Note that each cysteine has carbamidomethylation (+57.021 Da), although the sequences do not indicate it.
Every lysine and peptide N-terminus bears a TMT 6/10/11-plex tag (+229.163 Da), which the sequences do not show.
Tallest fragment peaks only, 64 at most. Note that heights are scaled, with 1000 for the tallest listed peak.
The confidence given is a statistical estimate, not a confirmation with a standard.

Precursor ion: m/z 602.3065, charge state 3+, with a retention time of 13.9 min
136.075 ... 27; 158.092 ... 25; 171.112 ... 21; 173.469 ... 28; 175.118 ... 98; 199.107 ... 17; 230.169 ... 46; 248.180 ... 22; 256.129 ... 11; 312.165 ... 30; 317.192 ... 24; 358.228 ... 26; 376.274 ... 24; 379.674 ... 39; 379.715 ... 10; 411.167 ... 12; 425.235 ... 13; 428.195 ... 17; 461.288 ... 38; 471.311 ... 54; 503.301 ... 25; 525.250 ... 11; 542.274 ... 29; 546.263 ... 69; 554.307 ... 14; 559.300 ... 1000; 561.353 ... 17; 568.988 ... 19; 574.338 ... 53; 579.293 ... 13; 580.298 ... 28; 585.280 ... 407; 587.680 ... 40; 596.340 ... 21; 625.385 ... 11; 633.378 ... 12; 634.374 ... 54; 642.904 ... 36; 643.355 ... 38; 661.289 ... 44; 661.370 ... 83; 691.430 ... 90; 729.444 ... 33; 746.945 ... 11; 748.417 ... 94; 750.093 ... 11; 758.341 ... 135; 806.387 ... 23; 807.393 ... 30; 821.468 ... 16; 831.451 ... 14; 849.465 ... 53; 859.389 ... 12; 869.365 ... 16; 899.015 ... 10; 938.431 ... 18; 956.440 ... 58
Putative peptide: QIYNTPTPDGGDAAR
Match confidence: very high
Other candidates: none found
Elemental formula: C74[13C]4H122N21[15N]O27
Intensity explained: 28%
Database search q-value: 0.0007
Organism: Chaetomium thermophilum
Observed mass: 1803.898 Da
Stretches of unproven order: G10-D12
Annotation: y1 (175.118) | y3 (317.192) | y6 (546.263) | y7 (661.289) | y8 (758.341) | y8(2+) (379.674) | y9 (859.389) | y10 (956.440) | b1 (358.228) | b2 (471.311) | b3 (634.374) | b4 (748.417) | b5 (849.465) | y1-17 (158.092) | y10-18 (938.431) | b5-18 (831.451) | a5 (821.468) | imm Y (136.075) | tag ion (230.169)

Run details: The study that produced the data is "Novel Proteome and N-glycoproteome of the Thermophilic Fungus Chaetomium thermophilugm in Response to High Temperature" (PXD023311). Species: Thermochaetoides thermophila. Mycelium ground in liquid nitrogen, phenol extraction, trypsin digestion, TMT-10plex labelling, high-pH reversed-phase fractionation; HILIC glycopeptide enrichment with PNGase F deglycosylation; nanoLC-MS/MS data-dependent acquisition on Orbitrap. Sample details: strain: CGMCC 3.17990; material: mycelium; medium: CCM medium; time: 3 days growth; temperature: 30, 50 and 55 °C mixed in one TMT set; fraction: 10. The proteins were cleaved with trypsin. The fragmentation method was HCD, and the measurements were made on Q Exactive Plus.